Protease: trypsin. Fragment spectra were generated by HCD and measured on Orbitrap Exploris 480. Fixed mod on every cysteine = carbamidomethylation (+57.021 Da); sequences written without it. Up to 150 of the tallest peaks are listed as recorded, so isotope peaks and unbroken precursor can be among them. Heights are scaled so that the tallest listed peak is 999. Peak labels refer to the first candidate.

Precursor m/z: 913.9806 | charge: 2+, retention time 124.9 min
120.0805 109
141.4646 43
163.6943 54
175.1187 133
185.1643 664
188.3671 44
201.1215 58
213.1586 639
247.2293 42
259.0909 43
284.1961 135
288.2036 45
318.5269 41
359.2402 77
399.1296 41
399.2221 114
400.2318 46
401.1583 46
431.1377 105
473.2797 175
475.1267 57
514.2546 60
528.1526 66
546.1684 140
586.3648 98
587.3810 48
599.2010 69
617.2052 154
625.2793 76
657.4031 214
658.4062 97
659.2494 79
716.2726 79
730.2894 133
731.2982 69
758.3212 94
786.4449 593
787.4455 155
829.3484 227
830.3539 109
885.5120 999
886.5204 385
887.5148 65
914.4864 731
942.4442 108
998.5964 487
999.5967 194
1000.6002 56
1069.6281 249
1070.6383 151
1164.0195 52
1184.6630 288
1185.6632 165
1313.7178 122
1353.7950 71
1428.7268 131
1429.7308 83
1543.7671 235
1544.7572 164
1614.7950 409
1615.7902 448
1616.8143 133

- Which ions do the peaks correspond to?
  y8 885.5120
a2 185.1643
b2 213.1586
y7 786.4449
y9 998.5964
y15 isotope 1615.7902
y15 1614.7950
y8 isotope 886.5204
y11 1184.6630
y10 1069.6281
y14 1543.7671
b8 829.3484
y6 657.4031
y9 isotope 999.5967
y4 473.2797
y11 isotope 1185.6632
y14 isotope 1544.7572
y7 isotope 787.4455
y10 isotope 1070.6383
b3 284.1961
y1 175.1187
y13 1428.7268
y12 1313.7178
b4 399.2221
b8 isotope 830.3539
b9 942.4442
int(ADDE) 431.1377
y5 586.3648
y6 isotope 658.4062
b7 758.3212
y13 isotope 1429.7308
y3 359.2402
b6-H2O 625.2793
b5 514.2546
int(DDED) 475.1267
y9 2nd isotope 1000.6002
y2 288.2036

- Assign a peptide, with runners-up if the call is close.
  IVADDEDAIVEALNALR
Reliability: 0.99

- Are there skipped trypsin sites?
  Missed cleavages: none.